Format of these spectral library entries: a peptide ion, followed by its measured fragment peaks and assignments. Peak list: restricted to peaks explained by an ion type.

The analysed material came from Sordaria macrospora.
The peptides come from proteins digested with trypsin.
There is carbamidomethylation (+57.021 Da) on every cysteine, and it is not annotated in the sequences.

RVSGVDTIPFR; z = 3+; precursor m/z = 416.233
peak_mz 748.397 y 4 assignment y(6) | peak_mz 715.371 y 39 assignment b(7)
peak_mz 697.361 y 25 assignment b(7)-18 | peak_mz 633.371 y 6 assignment y(5)
peak_mz 614.324 y 53 assignment b(6) | peak_mz 532.322 y 4 assignment y(4)
peak_mz 499.297 y 17 assignment b(5) | peak_mz 471.303 y 8 assignment a(5)
peak_mz 419.239 y 100 assignment y(3) | peak_mz 402.212 y 8 assignment y(3)-17
peak_mz 400.227 y 22 assignment b(4) | peak_mz 322.186 y 8 assignment y(2)
peak_mz 305.159 y 3 assignment y(2)-17 | peak_mz 210.123 y 10 assignment y(3)(2+)
peak_mz 175.118 y 27 assignment y(1) | peak_mz 120.081 y 94 assignment b(2)-17(2+)
peak_mz 88.040 y 4 assignment Imm-D
Probability: 99%

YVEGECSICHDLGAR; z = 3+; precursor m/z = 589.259
peak_mz 1485.620 y 31 assignment y(13)-18 | peak_mz 1188.528 y 29 assignment y(10)
peak_mz 1028.495 y 27 assignment y(9) | peak_mz 941.462 y 19 assignment y(8)
peak_mz 828.376 y 67 assignment y(7) | peak_mz 811.352 y 1 assignment y(7)-17
peak_mz 801.847 y 5 assignment y(14)(2+) | peak_mz 752.319 y 20 assignment y(13)(2+)
peak_mz 687.795 y 13 assignment y(12)(2+) | peak_mz 668.346 y 28 assignment y(6)
peak_mz 659.282 y 3 assignment y(11)(2+) | peak_mz 586.254 y 3 assignment y(10)-17(2+)
peak_mz 531.289 y 18 assignment y(5) | peak_mz 514.750 y 3 assignment y(9)(2+)
peak_mz 471.233 y 1 assignment y(8)(2+) | peak_mz 416.260 y 29 assignment y(4)
peak_mz 414.690 y 5 assignment y(7)(2+) | peak_mz 413.121 y 1 assignment int CHD
peak_mz 347.101 y 3 assignment int GEC | peak_mz 334.675 y 1 assignment y(6)(2+)
peak_mz 316.114 y 4 assignment int EGE | peak_mz 303.177 y 10 assignment y(3)
peak_mz 298.101 y 8 assignment int EGE-18 | peak_mz 263.139 y 18 assignment b(2)
peak_mz 248.071 y 1 assignment int CS | peak_mz 246.155 y 2 assignment y(2)
peak_mz 235.143 y 100 assignment a(2) | peak_mz 229.118 y 3 assignment int VE
peak_mz 201.123 y 3 assignment int SI | peak_mz 187.071 y 6 assignment int EG
peak_mz 183.113 y 1 assignment int SI-18 | peak_mz 175.119 y 8 assignment y(1)
peak_mz 169.061 y 4 assignment int EG-18 | peak_mz 159.076 y 2 assignment int EG-28
peak_mz 136.076 y 92 assignment Imm-Y | peak_mz 133.043 y 8 assignment Imm-C(cam)
peak_mz 129.066 y 2 assignment int GA
Probability: 99%

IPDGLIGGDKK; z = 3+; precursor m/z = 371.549
peak_mz 902.497 y 11 assignment y(9) | peak_mz 884.482 y 1 assignment y(9)-18
peak_mz 838.439 y 1 assignment b(9) | peak_mz 787.471 y 13 assignment y(8)
peak_mz 730.448 y 1 assignment y(7) | peak_mz 617.362 y 17 assignment y(6)
peak_mz 504.279 y 40 assignment y(5) | peak_mz 500.278 y 8 assignment y(10)(2+)
peak_mz 496.278 y 9 assignment b(5) | peak_mz 486.267 y 4 assignment y(5)-18
peak_mz 468.282 y 14 assignment a(5) | peak_mz 447.254 y 4 assignment y(4)
peak_mz 383.193 y 30 assignment b(4) | peak_mz 365.183 y 2 assignment b(4)-18
peak_mz 358.172 y 3 assignment int GGDK | peak_mz 355.198 y 16 assignment a(4)
peak_mz 343.161 y 3 assignment int IGGD | peak_mz 333.855 y 2 assignment y(10)(3+)
peak_mz 286.140 y 5 assignment int DGL | peak_mz 275.208 y 15 assignment y(2)
peak_mz 270.108 y 15 assignment int PDG | peak_mz 257.197 y 2 assignment y(2)-18
peak_mz 252.643 y 2 assignment y(5)(2+) | peak_mz 244.130 y 3 assignment y(5)-17(2+)
peak_mz 213.087 y 10 assignment int PD | peak_mz 185.092 y 7 assignment int PD-28
peak_mz 183.149 y 2 assignment a(2) | peak_mz 147.113 y 6 assignment y(1)
peak_mz 138.107 y 2 assignment y(2)(2+) | peak_mz 130.086 y 3 assignment y(1)-17
peak_mz 129.595 y 1 assignment y(2)-17(2+) | peak_mz 129.102 y 20 assignment y(1)-18
peak_mz 86.097 y 100 assignment Imm-L/I | peak_mz 84.081 y 8 assignment Imm-K-17
Probability: 99%

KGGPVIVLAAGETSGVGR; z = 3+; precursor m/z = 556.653
peak_mz 904.437 y 36 assignment y(10) | peak_mz 835.529 y 34 assignment b(9)
peak_mz 833.410 y 58 assignment y(9) | peak_mz 764.504 y 45 assignment b(8)
peak_mz 762.374 y 98 assignment y(8) | peak_mz 744.356 y 10 assignment y(8)-18
peak_mz 705.348 y 32 assignment y(7) | peak_mz 651.417 y 100 assignment b(7)
peak_mz 576.309 y 80 assignment y(6) | peak_mz 552.349 y 67 assignment b(6)
peak_mz 475.262 y 47 assignment y(5) | peak_mz 439.268 y 11 assignment b(5)
peak_mz 388.231 y 37 assignment y(4) | peak_mz 331.206 y 8 assignment y(3)
peak_mz 232.140 y 25 assignment y(2) | peak_mz 213.159 y 19 assignment int VI
peak_mz 187.071 y 17 assignment int GE | peak_mz 185.164 y 23 assignment int VI-28
peak_mz 185.128 y 11 assignment int LA | peak_mz 175.118 y 27 assignment y(1)
peak_mz 129.065 y 6 assignment int AG
Probability: 99%

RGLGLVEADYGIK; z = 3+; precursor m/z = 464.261
peak_mz 894.454 y 2 assignment y(8) | peak_mz 795.389 y 40 assignment y(7)
peak_mz 777.379 y 13 assignment y(7)-18 | peak_mz 725.427 y 8 assignment b(7)
peak_mz 666.344 y 25 assignment y(6) | peak_mz 596.390 y 26 assignment b(6)
peak_mz 595.311 y 11 assignment y(5) | peak_mz 568.392 y 23 assignment a(6)
peak_mz 497.319 y 100 assignment b(5) | peak_mz 480.282 y 23 assignment y(4)
peak_mz 469.324 y 51 assignment a(5) | peak_mz 407.155 y 6 assignment int ADYG
peak_mz 384.235 y 29 assignment b(4) | peak_mz 356.240 y 2 assignment a(4)
peak_mz 336.119 y 4 assignment int DYG | peak_mz 317.219 y 13 assignment y(3)
peak_mz 260.196 y 3 assignment y(2) | peak_mz 229.118 y 5 assignment int VE
peak_mz 201.123 y 14 assignment int VE-28 | peak_mz 147.113 y 12 assignment y(1)
peak_mz 136.076 y 48 assignment Imm-Y | peak_mz 130.086 y 4 assignment y(1)-17
peak_mz 129.102 y 6 assignment y(1)-18 | peak_mz 102.055 y 15 assignment Imm-E
Probability: 99%

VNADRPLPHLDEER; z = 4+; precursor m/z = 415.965
peak_mz 1561.771 y 35 assignment y(13) | peak_mz 1544.747 y 20 assignment y(13)-17
peak_mz 1447.726 y 19 assignment y(12) | peak_mz 895.430 y 35 assignment y(7)
peak_mz 798.374 y 42 assignment y(6) | peak_mz 724.365 y 2 assignment y(12)(2+)
peak_mz 661.315 y 100 assignment y(5) | peak_mz 644.290 y 2 assignment y(5)-17
peak_mz 622.330 y 3 assignment y(10)-18(2+) | peak_mz 548.231 y 57 assignment y(4)
peak_mz 463.233 y 2 assignment int PHLD | peak_mz 457.216 y 7 assignment int NADR
peak_mz 433.203 y 28 assignment y(3) | peak_mz 367.245 y 2 assignment int RPL
peak_mz 304.161 y 32 assignment y(2) | peak_mz 287.133 y 3 assignment y(2)-17
peak_mz 235.118 y 8 assignment int PH | peak_mz 214.119 y 4 assignment b(2)
peak_mz 207.124 y 8 assignment int PH-28 | peak_mz 197.092 y 4 assignment b(2)-17
peak_mz 186.124 y 2 assignment a(2) | peak_mz 186.087 y 3 assignment int NA
peak_mz 175.119 y 20 assignment y(1) | peak_mz 158.093 y 9 assignment y(1)-17
Probability: 99%